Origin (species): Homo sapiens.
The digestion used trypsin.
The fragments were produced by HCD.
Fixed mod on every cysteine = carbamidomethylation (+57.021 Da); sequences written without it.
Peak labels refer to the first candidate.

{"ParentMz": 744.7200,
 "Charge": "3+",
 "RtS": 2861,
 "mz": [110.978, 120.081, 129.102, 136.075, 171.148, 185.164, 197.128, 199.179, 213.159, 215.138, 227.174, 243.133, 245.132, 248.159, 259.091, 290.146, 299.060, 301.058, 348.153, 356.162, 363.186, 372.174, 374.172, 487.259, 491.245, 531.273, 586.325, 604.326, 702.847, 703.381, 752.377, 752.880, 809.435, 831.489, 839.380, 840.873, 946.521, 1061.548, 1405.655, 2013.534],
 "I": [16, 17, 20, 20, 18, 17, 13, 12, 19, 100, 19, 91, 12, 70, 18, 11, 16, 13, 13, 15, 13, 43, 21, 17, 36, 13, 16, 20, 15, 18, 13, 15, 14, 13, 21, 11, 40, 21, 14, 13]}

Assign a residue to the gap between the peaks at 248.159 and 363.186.
For a gap of 115.027, the match is aspartate (D), with residue mass 115.027.

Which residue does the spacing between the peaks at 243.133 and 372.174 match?
The match is glutamate (E): gap 129.041, residue mass 129.043.

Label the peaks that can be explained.
129.102: y1-H2O
185.164: internal IV-CO
199.179: internal LI-CO
213.159: internal IV
215.138: a2
227.174: internal LI
243.133: b2
245.132: internal ML
248.159: y2
259.091: internal EE
356.162: internal EML-H2O
363.186: y3
372.174: b3
374.172: internal EML
487.259: internal EMLI
491.245: y5
531.273: y10^2+
586.325: y6-H2O
604.326: y6
702.847: y13^2+
752.377: y14^2+
752.880: y14^2+ iso1
831.489: y8
946.521: y9
1061.548: y10

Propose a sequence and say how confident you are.
LEEMLIVVDEN[Deamidated]DKVIGADTK
Certainty: 90%
Next best: none in contention

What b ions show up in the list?
b2 and b3.